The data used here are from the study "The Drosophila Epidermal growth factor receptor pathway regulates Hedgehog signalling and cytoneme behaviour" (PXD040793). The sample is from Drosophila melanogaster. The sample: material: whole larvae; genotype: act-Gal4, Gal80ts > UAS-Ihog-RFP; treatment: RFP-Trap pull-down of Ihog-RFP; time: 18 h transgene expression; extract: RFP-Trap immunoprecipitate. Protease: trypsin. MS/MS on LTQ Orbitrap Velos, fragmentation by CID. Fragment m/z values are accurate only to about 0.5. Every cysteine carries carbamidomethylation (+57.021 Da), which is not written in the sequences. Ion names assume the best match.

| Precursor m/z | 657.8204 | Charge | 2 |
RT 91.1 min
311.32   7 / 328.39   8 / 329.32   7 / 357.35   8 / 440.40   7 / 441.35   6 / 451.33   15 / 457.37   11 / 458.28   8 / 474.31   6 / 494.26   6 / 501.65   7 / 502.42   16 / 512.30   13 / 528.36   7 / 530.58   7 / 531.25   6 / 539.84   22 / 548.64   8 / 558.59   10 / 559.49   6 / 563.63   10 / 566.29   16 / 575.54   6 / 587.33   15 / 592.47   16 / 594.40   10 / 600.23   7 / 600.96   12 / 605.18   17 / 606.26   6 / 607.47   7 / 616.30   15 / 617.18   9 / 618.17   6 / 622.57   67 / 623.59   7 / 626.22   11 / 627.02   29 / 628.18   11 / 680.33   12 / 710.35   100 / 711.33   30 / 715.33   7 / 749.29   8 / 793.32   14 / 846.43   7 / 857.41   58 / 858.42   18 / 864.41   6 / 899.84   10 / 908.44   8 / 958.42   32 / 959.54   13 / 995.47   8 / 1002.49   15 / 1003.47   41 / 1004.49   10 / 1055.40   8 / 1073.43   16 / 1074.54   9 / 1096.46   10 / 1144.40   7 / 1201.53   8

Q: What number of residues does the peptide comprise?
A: 12 amino acid residues.

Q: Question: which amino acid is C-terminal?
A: Arginine, i.e. R.

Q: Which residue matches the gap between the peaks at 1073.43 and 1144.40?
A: The gap amounts to 70.97; the matching residue is alanine (A) at residue mass 71.04.

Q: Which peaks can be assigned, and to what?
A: y3 at 451.33, y4 at 566.29, y6 at 710.35, y7 at 857.41, y8 at 958.42, y9 at 1073.43, y10 at 1144.40, y11 at 1201.53, b6 at 605.18, b8 at 749.29, b9 at 864.41, y9-H2O at 1055.40, b6-H2O at 587.33, b9-H2O at 846.43, b6 M+1 at 606.26, y6 M+1 at 711.33, y7 M+1 at 858.42, y8 M+1 at 959.54, y9 M+1 at 1074.54

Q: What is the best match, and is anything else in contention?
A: {"LGADTFGSDYLR": "confident, 99%"}

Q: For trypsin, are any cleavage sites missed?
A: It has none.

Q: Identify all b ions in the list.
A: b6, b8 and b9.

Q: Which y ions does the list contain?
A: y3, y4, y6, y7, y8, y9, y10 and y11.